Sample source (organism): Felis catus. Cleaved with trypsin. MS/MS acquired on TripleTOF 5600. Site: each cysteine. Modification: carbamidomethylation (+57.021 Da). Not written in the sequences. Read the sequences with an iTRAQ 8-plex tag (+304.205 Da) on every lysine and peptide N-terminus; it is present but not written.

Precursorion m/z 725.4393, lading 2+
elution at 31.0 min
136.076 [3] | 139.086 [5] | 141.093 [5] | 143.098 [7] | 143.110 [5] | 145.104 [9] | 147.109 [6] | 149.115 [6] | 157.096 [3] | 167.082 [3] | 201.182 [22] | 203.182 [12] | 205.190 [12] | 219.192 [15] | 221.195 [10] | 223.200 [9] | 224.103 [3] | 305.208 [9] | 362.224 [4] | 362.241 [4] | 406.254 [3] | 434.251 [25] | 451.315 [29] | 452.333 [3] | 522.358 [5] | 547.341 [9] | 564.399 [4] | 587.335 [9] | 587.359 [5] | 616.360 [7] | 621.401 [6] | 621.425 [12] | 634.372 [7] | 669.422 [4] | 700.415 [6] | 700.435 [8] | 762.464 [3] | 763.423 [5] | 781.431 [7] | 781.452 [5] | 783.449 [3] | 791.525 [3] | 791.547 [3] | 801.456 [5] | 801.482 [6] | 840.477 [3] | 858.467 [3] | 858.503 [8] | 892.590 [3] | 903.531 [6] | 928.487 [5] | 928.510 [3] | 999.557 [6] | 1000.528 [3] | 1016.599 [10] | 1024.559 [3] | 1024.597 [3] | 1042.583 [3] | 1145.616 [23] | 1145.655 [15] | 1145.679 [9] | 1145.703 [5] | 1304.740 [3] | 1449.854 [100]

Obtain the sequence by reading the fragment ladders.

The uncharged mass of the precursor at m/z 725.4393 (2+) is 1448.864 Da.

From the C-terminus, the y series, with water plus one proton (19.018) as its origin:
y1 451.315: +432.297 = K(+304.21)
y2 522.358: +71.043 = A
y3 669.422: +147.064 = F
y5 903.531: +234.109 = possibly A + Y, or F + S, or H + P (order not shown)
y6 1016.599: +113.068 = L/I
Step from the last y ion to MH+: 433.27 = E with the terminal +304.21

Reading from the N-terminal end, the b series starts at a proton (1.007):
b1 434.251: +433.244 = E with the terminal +304.21
b2 547.341: +113.090 = L/I
b3 634.372: +87.031 = S
b4 781.431: +147.059 = F
b5 928.510: +147.079 = F
b6 999.557: +71.047 = A
Last b -> MH+ - H2O (whole peptide): 432.30 = K(+304.21)

The peptide assignment is ELSFFAK, for which the calculated mass is 1448.849 Da. The mass differences alone cannot distinguish L from I.

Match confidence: 0.90
Annotation: 451.315 = y1 +K, 522.358 = y2 +A, 669.422 = y3 +F, 903.531 = y5 +SF, 1016.599 = y6 +L, 434.251 = b1 +E, 547.341 = b2 +L, 634.372 = b3 +S, 781.431 = b4 +F, 928.510 = b5 +F, 999.557 = b6 +A, 616.360 = b3-H2O, 763.423 = b4-H2O, 406.254 = a1, 1449.854 = precursor
Likely co-fragmented peptide: GPQITGPSLETGLGLK (3+), giving 564.399 = y2, 621.425 = y3, 791.525 = y5, 801.482 = b5, 858.503 = b6, 1042.583 = b8